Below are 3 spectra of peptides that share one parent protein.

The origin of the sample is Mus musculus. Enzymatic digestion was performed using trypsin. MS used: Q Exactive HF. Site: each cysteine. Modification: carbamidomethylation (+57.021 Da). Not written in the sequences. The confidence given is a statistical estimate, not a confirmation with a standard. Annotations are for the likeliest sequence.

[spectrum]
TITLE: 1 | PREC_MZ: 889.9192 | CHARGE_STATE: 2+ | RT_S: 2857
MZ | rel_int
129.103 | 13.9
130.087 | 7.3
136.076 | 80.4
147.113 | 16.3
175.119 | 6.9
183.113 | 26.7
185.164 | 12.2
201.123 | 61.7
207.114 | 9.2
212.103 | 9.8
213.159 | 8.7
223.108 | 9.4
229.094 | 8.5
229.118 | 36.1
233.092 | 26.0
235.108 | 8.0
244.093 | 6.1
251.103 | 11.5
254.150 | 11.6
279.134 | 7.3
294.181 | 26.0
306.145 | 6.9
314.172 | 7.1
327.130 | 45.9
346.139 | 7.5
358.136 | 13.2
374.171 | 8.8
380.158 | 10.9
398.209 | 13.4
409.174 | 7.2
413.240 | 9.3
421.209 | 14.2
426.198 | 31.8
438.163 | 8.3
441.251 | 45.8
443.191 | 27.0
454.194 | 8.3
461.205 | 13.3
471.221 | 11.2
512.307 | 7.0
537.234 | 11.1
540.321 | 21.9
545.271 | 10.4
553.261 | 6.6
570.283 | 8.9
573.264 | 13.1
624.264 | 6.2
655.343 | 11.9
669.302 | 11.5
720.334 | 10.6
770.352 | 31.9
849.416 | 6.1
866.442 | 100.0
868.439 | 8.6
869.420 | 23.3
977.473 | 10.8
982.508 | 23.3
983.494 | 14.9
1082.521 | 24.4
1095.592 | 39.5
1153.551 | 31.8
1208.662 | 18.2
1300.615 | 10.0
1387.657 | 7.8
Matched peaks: 147.113 y1 +K, 294.181 y2 +F, 441.251 y3 +F, 540.321 y4 +V, 655.343 y5 +D, 866.442 y7 +PN, 1082.521 y9 +SE, 1153.551 y10 +A, 1300.615 y11 +F, 1387.657 y12 +S, 229.118 b2 +EV, 129.103 y1-H2O, 130.087 y1-NH3, 849.416 y7-NH3, 977.473 y8-H2O, 374.171 b3-H2O, 461.205 b4-H2O, 201.123 a2, 207.114 internal SF-CO, 212.103 internal PN, 223.108 internal YS-CO, 233.092 internal YS-H2O, 235.108 internal SF, 251.103 internal YS, 306.145 internal SFA, 327.130 internal PND, 426.198 internal PNDV, 573.264 internal PNDVF, 720.334 internal PNDVFF, 136.076 Imm-Y
Candidate: EVYSFASEPNDVFFK, probability 99%

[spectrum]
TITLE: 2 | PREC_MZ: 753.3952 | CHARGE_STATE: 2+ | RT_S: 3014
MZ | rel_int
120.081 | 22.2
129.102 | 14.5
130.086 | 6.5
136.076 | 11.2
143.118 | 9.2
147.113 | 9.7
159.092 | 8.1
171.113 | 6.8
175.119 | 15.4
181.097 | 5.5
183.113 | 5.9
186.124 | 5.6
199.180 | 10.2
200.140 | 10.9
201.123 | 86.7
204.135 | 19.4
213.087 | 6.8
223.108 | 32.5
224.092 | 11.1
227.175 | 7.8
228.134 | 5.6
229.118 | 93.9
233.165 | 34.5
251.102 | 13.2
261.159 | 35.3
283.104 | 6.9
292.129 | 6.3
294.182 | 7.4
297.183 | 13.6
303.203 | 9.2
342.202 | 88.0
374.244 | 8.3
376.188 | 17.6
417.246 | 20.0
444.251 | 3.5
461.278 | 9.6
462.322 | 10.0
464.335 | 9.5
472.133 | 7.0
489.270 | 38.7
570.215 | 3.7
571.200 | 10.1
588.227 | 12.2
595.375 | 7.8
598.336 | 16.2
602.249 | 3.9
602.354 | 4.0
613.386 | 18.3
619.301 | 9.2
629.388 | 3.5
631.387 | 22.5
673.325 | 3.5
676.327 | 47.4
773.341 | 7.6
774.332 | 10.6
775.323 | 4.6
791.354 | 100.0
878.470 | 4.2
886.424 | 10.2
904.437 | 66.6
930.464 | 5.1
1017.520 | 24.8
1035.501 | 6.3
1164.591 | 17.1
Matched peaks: 147.113 y1 +K, 204.135 y2 +G, 303.203 y3 +V, 417.246 y4 +N, 619.301 y6 +SD, 676.327 y7 +G, 791.354 y8 +D, 904.437 y9 +L, 1017.520 y10 +L, 1164.591 y11 +F, 229.118 b2 +DI, 342.202 b3 +I, 489.270 b4 +F, 602.354 b5 +L, 129.102 y1-H2O, 130.086 y1-NH3, 186.124 y2-H2O, 773.341 y8-H2O, 774.332 y8-NH3, 886.424 y9-H2O, 201.123 a2, 461.278 a4, 199.180 internal II-CO, 227.175 internal II, 233.165 internal IF-CO, 261.159 internal IF, 374.244 internal IIF, 120.081 Imm-F
Candidate: DIIFLLDGSDNVGK, probability 99%

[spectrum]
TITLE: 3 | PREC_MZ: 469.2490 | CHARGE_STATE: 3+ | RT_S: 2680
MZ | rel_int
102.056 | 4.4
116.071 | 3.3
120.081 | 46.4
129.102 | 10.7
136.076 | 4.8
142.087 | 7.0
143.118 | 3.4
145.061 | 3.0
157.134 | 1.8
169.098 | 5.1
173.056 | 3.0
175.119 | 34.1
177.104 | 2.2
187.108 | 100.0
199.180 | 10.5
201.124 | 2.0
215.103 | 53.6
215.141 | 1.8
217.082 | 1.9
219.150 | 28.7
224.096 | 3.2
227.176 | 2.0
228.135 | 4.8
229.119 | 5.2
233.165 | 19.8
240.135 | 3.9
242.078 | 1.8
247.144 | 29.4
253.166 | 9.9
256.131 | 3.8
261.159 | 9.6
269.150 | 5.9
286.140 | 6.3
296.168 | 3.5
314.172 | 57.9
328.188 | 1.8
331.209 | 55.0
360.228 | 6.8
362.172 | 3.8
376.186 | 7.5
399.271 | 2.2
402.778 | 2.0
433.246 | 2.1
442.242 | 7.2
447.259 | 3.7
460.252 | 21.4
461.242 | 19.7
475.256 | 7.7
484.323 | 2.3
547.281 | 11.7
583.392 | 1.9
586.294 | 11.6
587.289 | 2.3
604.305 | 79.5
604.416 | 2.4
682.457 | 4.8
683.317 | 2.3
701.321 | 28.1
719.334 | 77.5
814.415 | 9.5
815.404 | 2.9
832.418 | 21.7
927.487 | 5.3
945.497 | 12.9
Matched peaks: 175.119 y1 +R, 331.209 y3 +GV, 460.252 y4 +E, 547.281 y5 +S, 604.305 y6 +G, 719.334 y7 +D, 832.418 y8 +I, 945.497 y9 +L, 215.103 b2 +DV, 314.172 b3 +V, 461.242 b4 +F, 442.242 y4-H2O, 586.294 y6-H2O, 701.321 y7-H2O, 927.487 y9-H2O, 187.108 a2, 433.246 a4, 145.061 internal GS, 173.056 internal DG, 199.180 internal LI-CO, 201.124 internal ID-CO, 217.082 internal SE, 219.150 internal VF-CO, 227.176 internal LI, 229.119 internal ID, 233.165 internal FL-CO, 247.144 internal VF, 261.159 internal FL, 286.140 internal IDG, 360.228 internal VFL, 102.056 Imm-E, 120.081 Imm-F
Candidate: DVVFLIDGSEGVR, probability 99%

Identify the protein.
Collagen alpha-3(VI) chain (Col6a3, E9PWQ3).